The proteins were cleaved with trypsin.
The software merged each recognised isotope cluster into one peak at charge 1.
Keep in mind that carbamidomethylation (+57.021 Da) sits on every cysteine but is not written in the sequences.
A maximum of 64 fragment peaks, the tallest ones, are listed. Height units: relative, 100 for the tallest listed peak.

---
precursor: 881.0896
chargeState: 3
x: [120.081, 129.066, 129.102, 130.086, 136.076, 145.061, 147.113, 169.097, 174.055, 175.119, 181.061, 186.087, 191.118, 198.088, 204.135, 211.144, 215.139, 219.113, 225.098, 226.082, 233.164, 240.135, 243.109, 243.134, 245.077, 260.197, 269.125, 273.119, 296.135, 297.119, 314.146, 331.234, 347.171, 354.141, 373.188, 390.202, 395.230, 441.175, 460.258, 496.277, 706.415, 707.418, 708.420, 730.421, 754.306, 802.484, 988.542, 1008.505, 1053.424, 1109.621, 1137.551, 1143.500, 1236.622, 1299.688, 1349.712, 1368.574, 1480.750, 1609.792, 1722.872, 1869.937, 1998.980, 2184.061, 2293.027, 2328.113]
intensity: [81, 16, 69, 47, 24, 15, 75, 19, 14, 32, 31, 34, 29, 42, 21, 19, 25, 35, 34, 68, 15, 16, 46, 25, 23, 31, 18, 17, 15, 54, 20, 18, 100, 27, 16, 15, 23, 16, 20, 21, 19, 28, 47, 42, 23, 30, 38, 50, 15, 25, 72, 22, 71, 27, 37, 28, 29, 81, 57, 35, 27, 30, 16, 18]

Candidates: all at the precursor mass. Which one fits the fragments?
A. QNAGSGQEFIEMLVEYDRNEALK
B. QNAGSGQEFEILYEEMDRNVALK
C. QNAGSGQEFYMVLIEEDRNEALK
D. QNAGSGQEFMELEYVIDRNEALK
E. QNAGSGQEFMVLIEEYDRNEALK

It is A, QNAGSGQEFIEMLVEYDRNEALK. Totals of matched b and y ions: 17 for A, 11 for B, 11 for C, 12 for D and 13 for E.

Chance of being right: 99%
Peak annotations:
147.11	y1
260.20	y2
331.23	y3
730.42	y6
1008.51	y8
1137.55	y9
1236.62	y10
1349.71	y11
1480.75	y12
1609.79	y13
1722.87	y14
1869.94	y15
1998.98	y16
2184.06	y18
2328.11	y20
243.11	b2
314.15	b3
129.10	y1-H2O
130.09	y1-NH3
225.10	b2-H2O
226.08	b2-NH3
296.14	b3-H2O
297.12	b3-NH3
354.14	b4-NH3
441.18	b5-NH3
754.31	b8-H2O
1143.50	b11-H2O
2293.03	b20-H2O
129.07	internal AG
145.06	internal GS
186.09	internal NA
215.14	internal IE-CO
243.13	internal IE
273.12	internal SGQ
390.20	internal EFI
120.08	imm(F)
136.08	imm(Y)